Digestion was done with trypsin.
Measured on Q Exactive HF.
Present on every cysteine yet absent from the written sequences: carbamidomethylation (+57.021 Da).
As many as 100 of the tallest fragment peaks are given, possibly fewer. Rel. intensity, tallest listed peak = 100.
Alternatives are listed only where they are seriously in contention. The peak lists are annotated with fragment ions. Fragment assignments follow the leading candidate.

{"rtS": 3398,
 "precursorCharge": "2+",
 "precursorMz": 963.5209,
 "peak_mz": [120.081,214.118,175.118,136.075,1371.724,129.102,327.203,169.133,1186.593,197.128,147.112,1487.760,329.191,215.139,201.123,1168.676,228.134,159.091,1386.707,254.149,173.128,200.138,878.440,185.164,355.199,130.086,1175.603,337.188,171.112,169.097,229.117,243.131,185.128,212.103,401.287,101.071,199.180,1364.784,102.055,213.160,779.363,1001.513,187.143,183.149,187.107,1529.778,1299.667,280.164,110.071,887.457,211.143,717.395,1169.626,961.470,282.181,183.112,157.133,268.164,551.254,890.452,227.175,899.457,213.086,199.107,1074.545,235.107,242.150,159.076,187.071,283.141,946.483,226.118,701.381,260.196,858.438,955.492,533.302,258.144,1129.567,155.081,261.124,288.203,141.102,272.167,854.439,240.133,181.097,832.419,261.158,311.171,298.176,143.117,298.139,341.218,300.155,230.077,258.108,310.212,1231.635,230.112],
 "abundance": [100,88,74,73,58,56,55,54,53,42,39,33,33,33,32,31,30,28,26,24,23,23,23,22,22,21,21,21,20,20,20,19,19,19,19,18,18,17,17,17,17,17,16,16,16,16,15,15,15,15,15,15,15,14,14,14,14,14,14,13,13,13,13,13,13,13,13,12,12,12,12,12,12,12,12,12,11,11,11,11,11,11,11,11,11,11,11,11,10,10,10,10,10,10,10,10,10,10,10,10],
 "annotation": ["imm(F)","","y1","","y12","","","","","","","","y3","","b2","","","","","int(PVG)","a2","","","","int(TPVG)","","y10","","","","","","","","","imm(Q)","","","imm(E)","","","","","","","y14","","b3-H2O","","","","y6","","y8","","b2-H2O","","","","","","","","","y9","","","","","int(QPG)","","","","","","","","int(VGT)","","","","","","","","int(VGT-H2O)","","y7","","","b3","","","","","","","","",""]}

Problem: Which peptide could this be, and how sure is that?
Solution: VTPVGTPVTLEDFLQPGR - 99%

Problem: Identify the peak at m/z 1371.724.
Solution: The m/z 1371.724 peak is y12, meaning the last 12 residues (PVTLEDFLQPGR), charge 1+.

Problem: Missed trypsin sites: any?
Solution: No missed sites.

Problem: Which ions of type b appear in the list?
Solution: b2 and b3.